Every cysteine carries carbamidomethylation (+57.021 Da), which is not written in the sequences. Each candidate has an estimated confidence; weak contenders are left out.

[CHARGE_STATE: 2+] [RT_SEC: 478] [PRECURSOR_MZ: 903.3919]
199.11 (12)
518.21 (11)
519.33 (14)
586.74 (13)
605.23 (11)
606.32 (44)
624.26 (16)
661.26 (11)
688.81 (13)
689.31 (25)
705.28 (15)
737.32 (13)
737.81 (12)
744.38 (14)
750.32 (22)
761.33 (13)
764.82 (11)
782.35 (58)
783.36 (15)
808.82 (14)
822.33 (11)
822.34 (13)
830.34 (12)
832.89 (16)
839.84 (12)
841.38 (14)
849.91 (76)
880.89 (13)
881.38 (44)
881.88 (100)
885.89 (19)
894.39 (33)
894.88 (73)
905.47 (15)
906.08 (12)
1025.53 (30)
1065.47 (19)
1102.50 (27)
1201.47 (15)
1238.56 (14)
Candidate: (+26.02)-TDTSHHDQDHPTFNK (confidence 0.35)
Precursor neutral mass: 1804.769 Da
Ion assignments:
894.88 precursor-NH3++
782.35 y13++
606.32 y5
894.39 precursor-H2O++
1238.56 y10
841.38 y7-NH3
830.34 b14++
518.21 int. HHDQ

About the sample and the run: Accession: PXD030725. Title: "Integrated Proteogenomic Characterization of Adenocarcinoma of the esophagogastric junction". The sample derives from Homo sapiens. Recorded for this sample: material: esophagogastric junction tissue. The enzyme used for digestion was trypsin. Run on autoflex.